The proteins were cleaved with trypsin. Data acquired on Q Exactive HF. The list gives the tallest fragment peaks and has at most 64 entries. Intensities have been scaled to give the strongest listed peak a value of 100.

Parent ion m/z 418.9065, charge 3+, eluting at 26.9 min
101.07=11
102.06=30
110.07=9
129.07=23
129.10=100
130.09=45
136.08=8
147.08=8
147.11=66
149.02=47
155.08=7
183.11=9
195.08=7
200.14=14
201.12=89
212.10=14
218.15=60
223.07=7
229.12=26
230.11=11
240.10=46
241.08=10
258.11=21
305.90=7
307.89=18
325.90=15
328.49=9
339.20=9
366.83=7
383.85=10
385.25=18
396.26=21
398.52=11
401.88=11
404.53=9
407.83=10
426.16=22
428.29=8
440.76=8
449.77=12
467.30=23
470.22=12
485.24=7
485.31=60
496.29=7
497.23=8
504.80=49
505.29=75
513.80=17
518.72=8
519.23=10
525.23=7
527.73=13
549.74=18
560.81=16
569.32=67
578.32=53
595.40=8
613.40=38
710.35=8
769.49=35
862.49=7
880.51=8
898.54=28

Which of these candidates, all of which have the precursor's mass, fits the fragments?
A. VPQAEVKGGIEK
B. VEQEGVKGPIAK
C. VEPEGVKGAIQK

VEQEGVKGPIAK, choice B. Matching b and y ions: 2 for A, 12 for B and 4 for C.

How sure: confident
Interpreted peaks: y1 147.11, y2 218.15, y4 428.29, y5 485.31, y6 613.40, y8 769.49, y8 2+ 385.25, y9 898.54, y9 2+ 449.77, y10 2+ 513.80, y11 2+ 578.32, b2 229.12, y1-H2O 129.10, y1-NH3 130.09, y2-H2O 200.14, y9-H2O 880.51, y9-H2O 2+ 440.76, y10-H2O 2+ 504.80, y10-NH3 2+ 505.29, y11-H2O 2+ 569.32, b5-H2O 525.23, a2 201.12, internal-GP 155.08, internal-EQ-CO 230.11, internal-EQ-H2O 240.10, internal-EQ 258.11, internal-GPIA 339.20, imm(Q) 101.07, imm(E) 102.06